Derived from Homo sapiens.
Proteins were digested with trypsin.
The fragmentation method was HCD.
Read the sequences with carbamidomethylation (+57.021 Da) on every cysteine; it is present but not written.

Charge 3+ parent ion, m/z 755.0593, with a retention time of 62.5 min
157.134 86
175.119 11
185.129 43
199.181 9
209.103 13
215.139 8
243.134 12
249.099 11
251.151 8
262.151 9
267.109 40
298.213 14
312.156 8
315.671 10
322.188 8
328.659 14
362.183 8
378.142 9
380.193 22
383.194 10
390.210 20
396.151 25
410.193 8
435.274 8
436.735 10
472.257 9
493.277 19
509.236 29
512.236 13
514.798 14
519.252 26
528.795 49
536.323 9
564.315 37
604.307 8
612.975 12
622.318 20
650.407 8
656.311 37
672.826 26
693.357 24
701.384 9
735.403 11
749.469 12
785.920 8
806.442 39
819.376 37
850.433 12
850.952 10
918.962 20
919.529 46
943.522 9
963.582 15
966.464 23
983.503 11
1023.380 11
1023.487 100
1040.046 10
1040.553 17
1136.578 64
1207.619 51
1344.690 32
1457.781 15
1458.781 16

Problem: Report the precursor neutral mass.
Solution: 2262.156 Da, where the mass equals 3 times (m/z − 1.00728).

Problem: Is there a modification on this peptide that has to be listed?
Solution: Negative.

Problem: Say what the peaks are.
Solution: {"157.134": "a(2)", "528.795": "b(9)++", "919.529": "b(8)", "185.129": "b(2)", "267.109": "internal EH", "806.442": "b(7)", "656.311": "y(5)", "564.315": "b(5)", "819.376": "y(6)", "509.236": "internal IEHE", "519.252": "y(4)", "672.826": "y(11)++", "396.151": "internal EHE", "693.357": "b(6)", "380.193": "internal IEH", "390.210": "y(3)", "918.962": "y(15)++", "493.277": "internal IIEH", "298.213": "b(3)", "328.659": "y(5)++", "512.236": "y(8)++", "209.103": "internal HA", "243.134": "internal IE", "850.433": "y(14)++", "175.119": "y(1)", "249.099": "internal EH-H2O", "378.142": "internal EHE-H2O", "262.151": "y(2)", "536.323": "a(5)", "362.183": "internal IEH-H2O", "215.139": "internal IE-CO", "410.193": "y(6)++", "322.188": "internal LHA", "251.151": "internal LH", "435.274": "internal ILHA"}

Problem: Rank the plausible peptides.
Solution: AIIEHEILHALGFYHEQSR [0.99]

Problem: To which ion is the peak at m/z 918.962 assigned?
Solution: The peak at m/z 918.962 comes from y(15)++, that is, the last 15 residues (HEILHALGFYHEQSR), charge 2+.

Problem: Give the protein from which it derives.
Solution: Meprin A subunit alpha (MEP1A, Q16819), residues 151 to 169.